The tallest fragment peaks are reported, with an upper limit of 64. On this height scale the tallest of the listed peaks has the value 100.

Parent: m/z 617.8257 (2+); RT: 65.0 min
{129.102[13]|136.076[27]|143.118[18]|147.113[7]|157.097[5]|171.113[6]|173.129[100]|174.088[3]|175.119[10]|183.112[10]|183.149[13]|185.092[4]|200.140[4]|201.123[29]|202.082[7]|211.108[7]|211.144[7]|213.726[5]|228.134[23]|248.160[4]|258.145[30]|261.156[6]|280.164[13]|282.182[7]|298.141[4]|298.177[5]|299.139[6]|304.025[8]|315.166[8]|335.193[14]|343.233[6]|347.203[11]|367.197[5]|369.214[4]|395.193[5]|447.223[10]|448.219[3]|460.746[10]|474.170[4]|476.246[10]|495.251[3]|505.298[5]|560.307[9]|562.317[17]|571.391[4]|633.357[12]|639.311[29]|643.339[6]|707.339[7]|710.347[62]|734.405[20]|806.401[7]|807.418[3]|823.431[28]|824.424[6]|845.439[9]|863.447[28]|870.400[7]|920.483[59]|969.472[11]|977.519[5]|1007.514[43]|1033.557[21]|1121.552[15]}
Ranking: {"INSPLAYETAR": "99%"}
Molecular formula: C54H87N15O18
Theoretical neutral mass: 1233.6354 Da
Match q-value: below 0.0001
Species: Helicobacter cinaedi
Order taken from the database: T9-A10
Peak labels:
{129.102[13] none|136.076[27] Imm-Y|143.118[18] none|147.113[7] none|157.097[5] int(SP-CO)|171.113[6] none|173.129[100] none|174.088[3] int(NS-CO)|175.119[10] y1|183.112[10] none|183.149[13] int(PL-CO)|185.092[4] int(SP)|200.140[4] a2|201.123[29] none|202.082[7] int(NS)|211.108[7] b2-NH3|211.144[7] int(PL)|213.726[5] none|228.134[23] b2|248.160[4] none|258.145[30] none|261.156[6] none|280.164[13] int(SPL-H2O)|282.182[7] int(PLA)|298.141[4] b3-NH3|298.177[5] int(SPL)|299.139[6] none|304.025[8] none|315.166[8] b3|335.193[14] none|343.233[6] none|347.203[11] y3|367.197[5] none|369.214[4] int(SPLA)|395.193[5] b4-NH3|447.223[10] none|448.219[3] none|460.746[10] y8(2+)|474.170[4] none|476.246[10] y4|495.251[3] y9-H2O(2+)|505.298[5] none|560.307[9] none|562.317[17] none|571.391[4] none|633.357[12] none|639.311[29] y5|643.339[6] none|707.339[7] none|710.347[62] y6|734.405[20] none|806.401[7] y7-NH3|807.418[3] none|823.431[28] y7|824.424[6] none|845.439[9] none|863.447[28] none|870.400[7] none|920.483[59] y8|969.472[11] none|977.519[5] none|1007.514[43] y9|1033.557[21] none|1121.552[15] y10}
Likely co-fragmented peptide: SIYYM[Oxidation]LGENK (2+, m/z 617.30): 147.113 = y1 | 201.123 = b2 | 261.156 = y2 | 447.223 = y4 | 560.307 = y5 | 707.339 = y6 | 870.400 = y7

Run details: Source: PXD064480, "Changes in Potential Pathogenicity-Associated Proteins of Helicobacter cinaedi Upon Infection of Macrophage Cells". Source species: Helicobacter cinaedi CCUG 18818 = ATCC BAA-847. The sample: strain: ATCC BAA-847. The digestion used trypsin. The measurements were made on Q Exactive HF.